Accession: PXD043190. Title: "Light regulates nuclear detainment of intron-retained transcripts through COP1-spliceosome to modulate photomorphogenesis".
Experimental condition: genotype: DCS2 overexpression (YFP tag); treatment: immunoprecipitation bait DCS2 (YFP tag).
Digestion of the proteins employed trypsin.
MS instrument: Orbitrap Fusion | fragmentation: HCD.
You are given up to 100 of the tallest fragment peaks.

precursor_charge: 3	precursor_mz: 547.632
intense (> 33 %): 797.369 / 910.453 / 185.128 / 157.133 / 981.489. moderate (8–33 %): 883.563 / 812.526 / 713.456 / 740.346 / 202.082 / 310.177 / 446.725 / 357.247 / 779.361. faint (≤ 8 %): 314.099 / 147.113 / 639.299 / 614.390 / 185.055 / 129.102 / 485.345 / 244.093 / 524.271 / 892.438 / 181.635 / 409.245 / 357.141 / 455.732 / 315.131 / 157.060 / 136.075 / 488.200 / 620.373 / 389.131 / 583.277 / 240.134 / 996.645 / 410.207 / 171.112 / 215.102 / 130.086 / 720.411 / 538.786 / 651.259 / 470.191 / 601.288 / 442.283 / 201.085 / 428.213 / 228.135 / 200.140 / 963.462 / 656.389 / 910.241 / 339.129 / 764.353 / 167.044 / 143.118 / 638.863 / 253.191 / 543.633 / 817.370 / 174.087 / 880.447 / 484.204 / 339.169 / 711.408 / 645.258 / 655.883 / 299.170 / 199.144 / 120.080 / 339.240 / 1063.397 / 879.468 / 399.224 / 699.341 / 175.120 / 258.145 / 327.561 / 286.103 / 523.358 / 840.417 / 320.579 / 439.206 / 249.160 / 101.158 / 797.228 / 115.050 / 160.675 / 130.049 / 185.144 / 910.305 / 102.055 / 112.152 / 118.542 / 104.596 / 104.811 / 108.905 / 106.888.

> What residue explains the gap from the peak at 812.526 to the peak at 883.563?
Measured gap 71.037 versus residue mass 71.037: a match to alanine (A).

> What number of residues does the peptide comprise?
Peptide length = 15 residues.

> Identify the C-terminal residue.
Residue: lysine (K).

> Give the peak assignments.
147.113 y1+ +K, 357.247 y3+ +PL, 485.345 y4+ +K, 614.390 y5+ +E, 713.456 y6+ +V, 812.526 y7+ +V, 883.563 y8+ +A, 442.283 y8++, 996.645 y9+ +I, 620.373 y11++ +EN, 655.883 y12++ +A, 720.411 y13++ +E, 202.082 b2+ +SN, 645.258 b6+, 129.102 y1-H2O+, 130.086 y1-NH3+, 339.240 y3-H2O+, 711.408 y13-H2O++, 185.055 b2-NH3+, 314.099 b3-NH3+, 174.087 a2+, 299.170 internal NIA, 315.131 internal NEA, 399.224 internal AVVE, 428.213 internal AENI, 102.055 imm. E, 656.389 y12++ isotope

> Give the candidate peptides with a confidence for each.
SNEAENIAVVEKPLK
Confidence in the match: 99%
Close rivals: -

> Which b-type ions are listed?
b2 and b6.

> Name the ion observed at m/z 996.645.
m/z 996.645 represents y9+, namely the last 9 residues (IAVVEKPLK), charge 1+.